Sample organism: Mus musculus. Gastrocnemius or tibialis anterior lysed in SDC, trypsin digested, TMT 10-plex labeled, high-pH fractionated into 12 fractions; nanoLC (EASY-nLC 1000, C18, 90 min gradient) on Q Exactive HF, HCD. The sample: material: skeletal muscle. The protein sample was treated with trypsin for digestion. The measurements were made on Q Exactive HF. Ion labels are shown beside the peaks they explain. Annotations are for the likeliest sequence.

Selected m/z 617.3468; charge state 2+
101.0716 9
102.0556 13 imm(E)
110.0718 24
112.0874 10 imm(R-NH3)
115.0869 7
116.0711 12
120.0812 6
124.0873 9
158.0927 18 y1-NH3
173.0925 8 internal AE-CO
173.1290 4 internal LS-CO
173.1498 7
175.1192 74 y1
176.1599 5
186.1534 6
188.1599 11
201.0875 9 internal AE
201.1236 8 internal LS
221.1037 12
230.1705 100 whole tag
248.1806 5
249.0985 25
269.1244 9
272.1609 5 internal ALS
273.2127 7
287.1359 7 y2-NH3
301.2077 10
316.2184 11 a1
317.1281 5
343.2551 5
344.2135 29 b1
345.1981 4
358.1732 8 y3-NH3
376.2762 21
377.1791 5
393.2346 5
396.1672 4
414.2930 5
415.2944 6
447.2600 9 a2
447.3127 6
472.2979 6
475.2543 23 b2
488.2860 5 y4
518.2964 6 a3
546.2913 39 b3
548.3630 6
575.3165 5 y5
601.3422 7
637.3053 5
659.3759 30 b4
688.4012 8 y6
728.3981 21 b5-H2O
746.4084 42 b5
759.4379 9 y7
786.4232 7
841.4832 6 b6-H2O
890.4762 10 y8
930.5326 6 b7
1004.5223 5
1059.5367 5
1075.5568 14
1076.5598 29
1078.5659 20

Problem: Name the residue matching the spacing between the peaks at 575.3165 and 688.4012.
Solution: Difference 113.0847, in line with leucine or isoleucine (L/I) (residue mass 113.0841).

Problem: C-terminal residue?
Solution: Arginine, R.

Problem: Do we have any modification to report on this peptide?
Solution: Yes (a TMT 6/10/11-plex tag on the N-terminus).

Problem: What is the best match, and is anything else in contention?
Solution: (tmt)-NMALSIAER
ID confidence: 0.99

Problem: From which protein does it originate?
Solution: Nuclear pore complex protein Nup93 (Nup93, Q8BJ71), residues 665 to 673.

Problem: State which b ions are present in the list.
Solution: b1, b2, b3, b4, b5 and b7.